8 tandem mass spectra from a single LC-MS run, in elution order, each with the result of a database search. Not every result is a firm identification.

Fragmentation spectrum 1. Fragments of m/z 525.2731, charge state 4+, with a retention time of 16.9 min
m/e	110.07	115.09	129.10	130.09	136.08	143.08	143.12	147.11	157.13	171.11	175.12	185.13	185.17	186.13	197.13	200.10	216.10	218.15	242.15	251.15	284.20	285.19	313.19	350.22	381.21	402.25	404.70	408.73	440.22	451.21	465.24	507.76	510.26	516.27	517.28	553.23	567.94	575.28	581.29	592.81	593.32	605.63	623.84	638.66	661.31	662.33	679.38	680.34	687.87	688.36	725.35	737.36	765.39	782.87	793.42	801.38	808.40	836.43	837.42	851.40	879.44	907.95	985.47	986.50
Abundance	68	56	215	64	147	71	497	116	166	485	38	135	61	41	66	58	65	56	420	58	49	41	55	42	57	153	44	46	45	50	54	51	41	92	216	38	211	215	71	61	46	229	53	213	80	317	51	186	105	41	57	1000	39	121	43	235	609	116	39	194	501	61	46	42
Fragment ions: 147.11 = y1 +K, 218.15 = y2 +A, 381.21 = y3 +Y, 510.26 = y4 +E, 581.29 = y5 +A, 801.38 = y7 +GY, 465.24 = y8^2 +K, 986.50 = y9 +G, 575.28 = y10^2 +Y, 661.31 = y12^2 +GD, 725.35 = y13^2 +K, 782.87 = y14^2 +D, 851.40 = y15^2 +H, 567.94 = y15^3, 605.63 = y16^3 +L, 638.66 = y17^3 +V, 662.33 = y18^3 +A, 185.13 = b2 +IA, 284.20 = b3 +V, 129.10 = y1-18, 130.09 = y1-17, 157.13 = a2, 350.22 = int VLH, 110.07 = imm(H), 136.08 = imm(Y)
Top hit: IAVLHDKGDYGKGYAEYAK (prob. 0.99)

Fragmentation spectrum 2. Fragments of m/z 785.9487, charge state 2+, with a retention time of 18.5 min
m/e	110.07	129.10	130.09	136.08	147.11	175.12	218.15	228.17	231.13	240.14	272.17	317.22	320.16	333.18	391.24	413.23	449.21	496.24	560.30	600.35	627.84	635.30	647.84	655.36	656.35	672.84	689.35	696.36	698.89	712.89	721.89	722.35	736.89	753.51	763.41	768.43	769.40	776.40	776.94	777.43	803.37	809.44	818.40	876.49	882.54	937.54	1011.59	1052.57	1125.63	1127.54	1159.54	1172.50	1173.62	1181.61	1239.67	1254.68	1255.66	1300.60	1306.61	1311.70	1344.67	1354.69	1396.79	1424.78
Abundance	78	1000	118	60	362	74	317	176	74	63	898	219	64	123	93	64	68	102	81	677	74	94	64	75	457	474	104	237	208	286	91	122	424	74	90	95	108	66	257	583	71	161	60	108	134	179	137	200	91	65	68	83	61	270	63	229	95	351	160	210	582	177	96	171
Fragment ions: 147.11 = y1 +K, 317.22 = y3 +GI, 560.30 = y5 +NE, 689.35 = y6 +E, 818.40 = y7 +E, 1173.62 = y10 +ELL, 721.89 = y12^2 +LR, 882.54 = b7, 1011.59 = b8 +E, 1125.63 = b9 +N, 1254.68 = b10 +E, 627.84 = b10^2, 1311.70 = b11 +G, 656.35 = b11^2, 1424.78 = b12 +I, 712.89 = b12^2, 129.10 = y1-18, 130.09 = y1-17, 647.84 = b11-17^2, 1396.79 = a12, 776.94 = prec-18^2, 777.43 = prec-17^2
Top hit: KLRELLEENEGIK (prob. 0.99)
Probably co-isolated: VKYEDKISLYDAK (2+), giving 218.15 = y2, 228.17 = b2, 333.18 = y3, 391.24 = b3, 496.24 = y4, 635.30 = b5, 696.36 = y6, 809.44 = y7, 876.49 = b7, 937.54 = y8, 1052.57 = y9, 1181.61 = y10, 1239.67 = b10, 1344.67 = y11, 1354.69 = b11

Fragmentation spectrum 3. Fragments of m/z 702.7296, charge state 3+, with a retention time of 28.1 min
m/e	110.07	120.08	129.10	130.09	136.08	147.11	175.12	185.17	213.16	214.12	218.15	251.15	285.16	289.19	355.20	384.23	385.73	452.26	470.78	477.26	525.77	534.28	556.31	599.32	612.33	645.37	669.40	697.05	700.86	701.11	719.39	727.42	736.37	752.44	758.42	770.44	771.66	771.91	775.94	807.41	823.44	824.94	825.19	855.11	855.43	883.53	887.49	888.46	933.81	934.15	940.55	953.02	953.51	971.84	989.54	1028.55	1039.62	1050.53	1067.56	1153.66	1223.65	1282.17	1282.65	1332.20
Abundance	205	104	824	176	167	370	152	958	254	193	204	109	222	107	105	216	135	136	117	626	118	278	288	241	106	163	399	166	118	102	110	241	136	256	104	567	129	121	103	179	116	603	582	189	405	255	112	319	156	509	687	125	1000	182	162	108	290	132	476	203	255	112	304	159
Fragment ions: 147.11 = y1 +K, 218.15 = y2 +A, 289.19 = y3 +A, 452.26 = y4 +Y, 599.32 = y5 +F, 727.42 = y6 +K, 953.51 = y8 +PE, 477.26 = y8^2, 1067.56 = y9 +N, 534.28 = y9^2, 1223.65 = y11 +GV, 612.33 = y11^2, 719.39 = y13^2 +TI, 775.94 = y14^2 +I, 989.54 = y18^2, 556.31 = b5, 669.40 = b6 +I, 770.44 = b7 +T, 385.73 = b7^2, 883.53 = b8 +I, 940.55 = b9 +G, 470.78 = b9^2, 1039.62 = b10 +V, 1153.66 = b11 +N, 129.10 = y1-18, 130.09 = y1-17, 1050.53 = y9-17, 525.77 = y9-17^2, 752.44 = b7-18, 697.05 = prec-17^3, 214.12 = int VN, 355.20 = int PEK, 384.23 = int IGVN, 736.37 = int PEKFYA, 120.08 = imm(F), 136.08 = imm(Y)
Top hit: KGQEIITIGVNPEKFYAAK (prob. 0.99)

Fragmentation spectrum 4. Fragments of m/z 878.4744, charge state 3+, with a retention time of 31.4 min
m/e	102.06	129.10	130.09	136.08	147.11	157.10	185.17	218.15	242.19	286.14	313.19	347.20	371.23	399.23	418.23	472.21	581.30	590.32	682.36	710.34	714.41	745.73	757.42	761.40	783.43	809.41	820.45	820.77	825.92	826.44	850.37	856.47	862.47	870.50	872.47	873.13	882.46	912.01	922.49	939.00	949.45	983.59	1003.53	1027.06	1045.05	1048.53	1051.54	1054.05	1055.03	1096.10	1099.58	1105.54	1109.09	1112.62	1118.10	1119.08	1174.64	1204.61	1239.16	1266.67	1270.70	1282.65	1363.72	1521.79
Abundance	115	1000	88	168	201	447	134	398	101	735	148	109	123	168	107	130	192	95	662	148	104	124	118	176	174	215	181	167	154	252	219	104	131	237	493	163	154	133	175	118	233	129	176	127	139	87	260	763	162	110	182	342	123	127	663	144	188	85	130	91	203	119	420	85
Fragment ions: 147.11 = y1 +K, 218.15 = y2 +A, 347.20 = y3 +E, 418.23 = y4 +A, 581.30 = y5 +Y, 710.34 = y6 +E, 809.41 = y7 +V, 922.49 = y8 +I, 1051.54 = y9 +E, 590.32 = y10^2 +K, 1266.67 = y11 +S, 1363.72 = y12 +P, 682.36 = y12^2, 1521.79 = y14 +GT, 761.40 = y14^2, 825.92 = y15^2 +E, 882.46 = y16^2 +L, 939.00 = y17^2 +I, 1003.53 = y18^2 +E, 1054.05 = y19^2 +T, 1118.10 = y20^2 +K, 1174.64 = y21^2 +I, 1239.16 = y22^2 +E, 826.44 = y22^3, 157.10 = b2 +GV, 286.14 = b3 +E, 399.23 = b4 +I, 757.42 = b7 +KTE, 870.50 = b8 +I, 983.59 = b9 +L, 1112.62 = b10 +E, 1270.70 = b12 +GT, 856.47 = b16^2, 1027.06 = b19^2 +IVE, 130.09 = y1-17, 1045.05 = y19-18^2, 1109.09 = y20-18^2, 783.43 = b15-17^2, 129.10 = a2, 371.23 = a4, 872.47 = prec-18^3, 242.19 = int IK, 313.19 = int PSK, 102.06 = imm(E), 136.08 = imm(Y)
Top hit: GVEIKTEILEGTPSKEIVEYAEAK (prob. 0.99)

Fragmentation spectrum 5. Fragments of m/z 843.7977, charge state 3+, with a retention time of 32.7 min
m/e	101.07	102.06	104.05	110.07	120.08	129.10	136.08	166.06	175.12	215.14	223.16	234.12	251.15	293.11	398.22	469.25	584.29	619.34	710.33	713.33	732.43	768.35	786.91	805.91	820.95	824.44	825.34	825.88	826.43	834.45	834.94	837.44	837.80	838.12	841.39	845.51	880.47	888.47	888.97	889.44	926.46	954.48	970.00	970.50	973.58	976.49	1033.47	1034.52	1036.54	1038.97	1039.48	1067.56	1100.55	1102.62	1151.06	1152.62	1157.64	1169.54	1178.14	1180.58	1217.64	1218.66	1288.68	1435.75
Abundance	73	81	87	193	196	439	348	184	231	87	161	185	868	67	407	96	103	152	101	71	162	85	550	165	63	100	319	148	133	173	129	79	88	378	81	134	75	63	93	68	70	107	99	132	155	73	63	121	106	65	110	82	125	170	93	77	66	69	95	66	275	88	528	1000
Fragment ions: 175.12 = y1 +R, 1036.54 = b17^2, 1178.14 = b20^2 +GIL, 1152.62 = y19-17^2, 837.80 = prec-18^3, 838.12 = prec-17^3, 102.06 = imm(E), 110.07 = imm(H), 120.08 = imm(F), 136.08 = imm(Y)
Top hit: AHLREDAAEFLEKYRIEGILR (prob. 0.60) or something else (prob. 0.40)

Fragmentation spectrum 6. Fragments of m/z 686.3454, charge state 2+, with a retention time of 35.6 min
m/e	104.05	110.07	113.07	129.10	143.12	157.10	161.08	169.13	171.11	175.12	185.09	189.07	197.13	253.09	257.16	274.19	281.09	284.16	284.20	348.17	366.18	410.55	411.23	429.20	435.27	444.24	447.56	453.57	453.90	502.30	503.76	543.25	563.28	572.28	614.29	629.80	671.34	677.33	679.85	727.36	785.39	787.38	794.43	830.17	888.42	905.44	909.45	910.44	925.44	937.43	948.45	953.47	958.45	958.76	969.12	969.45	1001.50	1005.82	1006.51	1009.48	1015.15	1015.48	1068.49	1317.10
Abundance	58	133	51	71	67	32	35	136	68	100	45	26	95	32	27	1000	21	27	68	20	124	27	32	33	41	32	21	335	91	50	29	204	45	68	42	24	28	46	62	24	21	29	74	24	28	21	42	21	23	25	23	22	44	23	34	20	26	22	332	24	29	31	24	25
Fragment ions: 175.12 = y1 +R, 435.27 = y3 +FI, 909.45 = y7, 1006.51 = y8 +P, 503.76 = y8^2, 572.28 = y9^2 +H, 629.80 = y10^2 +D, 366.18 = b3 +IDH, 563.28 = y9-18^2, 348.17 = b3-18, 677.33 = prec-18^2, 104.05 = imm(M), 110.07 = imm(H)
Top hit: IDHPDIMDFIR (prob. 0.99)

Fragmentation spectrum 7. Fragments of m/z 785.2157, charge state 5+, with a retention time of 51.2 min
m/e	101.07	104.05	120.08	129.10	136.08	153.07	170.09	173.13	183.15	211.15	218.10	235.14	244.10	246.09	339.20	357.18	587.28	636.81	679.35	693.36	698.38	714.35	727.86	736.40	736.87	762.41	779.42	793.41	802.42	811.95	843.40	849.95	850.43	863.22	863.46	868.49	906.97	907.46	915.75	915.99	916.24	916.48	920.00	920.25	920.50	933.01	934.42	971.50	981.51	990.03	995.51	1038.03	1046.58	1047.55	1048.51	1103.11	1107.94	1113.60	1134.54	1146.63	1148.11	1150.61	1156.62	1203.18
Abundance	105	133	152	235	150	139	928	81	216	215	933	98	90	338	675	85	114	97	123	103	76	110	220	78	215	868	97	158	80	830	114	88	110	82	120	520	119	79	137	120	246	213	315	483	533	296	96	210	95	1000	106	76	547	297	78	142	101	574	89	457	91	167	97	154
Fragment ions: 762.41 = y13^2, 811.95 = y14^2 +V, 868.49 = y15^2 +L, 933.01 = y16^2 +E, 990.03 = y17^2 +N, 1046.58 = y18^2 +L, 1103.11 = y19^2 +I, 1146.63 = y20^2 +S, 1203.18 = y21^2 +I, 1113.60 = y29^3, 246.09 = b2 +NM, 129.10 = y1-18, 981.51 = y17-17^2, 218.10 = a2, 183.15 = int PL-28, 211.15 = int PL, 244.10 = int NE, 339.20 = int PLQ, 357.18 = int LNE, 714.35 = int PLQPDY, 101.07 = imm(Q), 104.05 = imm(M), 136.08 = imm(Y)
Top hit: NMPLQPDYEKSDVISILNELVGEYDRSKIESLVK (prob. 0.90)

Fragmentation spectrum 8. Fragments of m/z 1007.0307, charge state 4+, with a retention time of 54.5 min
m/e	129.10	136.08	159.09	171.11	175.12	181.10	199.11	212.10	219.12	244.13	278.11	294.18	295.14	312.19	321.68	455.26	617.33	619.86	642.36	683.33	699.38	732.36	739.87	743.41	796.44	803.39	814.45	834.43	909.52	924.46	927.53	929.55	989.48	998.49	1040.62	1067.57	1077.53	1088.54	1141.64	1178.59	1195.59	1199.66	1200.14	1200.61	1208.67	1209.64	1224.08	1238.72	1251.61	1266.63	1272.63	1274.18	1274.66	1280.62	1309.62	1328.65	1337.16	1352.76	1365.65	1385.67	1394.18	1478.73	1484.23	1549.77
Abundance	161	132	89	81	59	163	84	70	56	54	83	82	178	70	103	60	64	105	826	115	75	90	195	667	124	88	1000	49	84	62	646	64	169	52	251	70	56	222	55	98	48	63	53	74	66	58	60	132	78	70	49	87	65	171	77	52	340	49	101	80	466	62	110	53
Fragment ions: 175.12 = y1 +R, 642.36 = y5, 321.68 = y5^2, 743.41 = y6 +T, 814.45 = y7 +A, 927.53 = y8 +I, 1040.62 = y9 +L, 1238.72 = y11 +PT, 619.86 = y11^2, 1352.76 = y12 +N, 1274.18 = y22^2, 244.13 = b2 +KD, 617.33 = b5 +PYL, 732.36 = b6 +D, 803.39 = b7 +A, 989.48 = b8 +W, 1088.54 = b9 +V, 1251.61 = b10 +Y, 1365.65 = b11 +N, 683.33 = b11^2, 1478.73 = b12 +L, 739.87 = b12^2, 1224.08 = b20^2, 1280.62 = b21^2 +L, 1337.16 = b22^2 +L, 1394.18 = b23^2 +N, 1549.77 = b26^2 +PTL, 796.44 = y7-18, 909.52 = y8-18, 455.26 = y8-18^2, 1199.66 = y21-18^2, 1200.14 = y21-17^2, 1328.65 = b22-17^2, 1385.67 = b23-17^2, 1484.23 = b25-18^2, 171.11 = int PT-28, 181.10 = int PT-18, 199.11 = int PT, 212.10 = int NP, 278.11 = int YN, 294.18 = int PTL-18, 312.19 = int PTL, 136.08 = imm(Y), 159.09 = imm(W)
Top hit: KDPYLDAWVYNLMTENNIEHLLNPTLIATPEQLR (prob. 0.90)

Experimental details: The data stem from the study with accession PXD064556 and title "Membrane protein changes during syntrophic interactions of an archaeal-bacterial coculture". Organisms in this study: Nitratidesulfovibrio vulgaris str. Hildenborough and Methanococcus maripaludis S2. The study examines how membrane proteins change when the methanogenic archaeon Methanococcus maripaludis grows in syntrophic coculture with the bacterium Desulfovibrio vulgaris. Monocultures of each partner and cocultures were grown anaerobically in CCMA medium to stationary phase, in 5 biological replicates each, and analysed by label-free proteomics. The sample: material: whole cells; medium: CCMA medium, anaerobic, 37 °C; time: stationary phase. Digested with trypsin. Instrument = Orbitrap Exploris 480; fragmentation = HCD.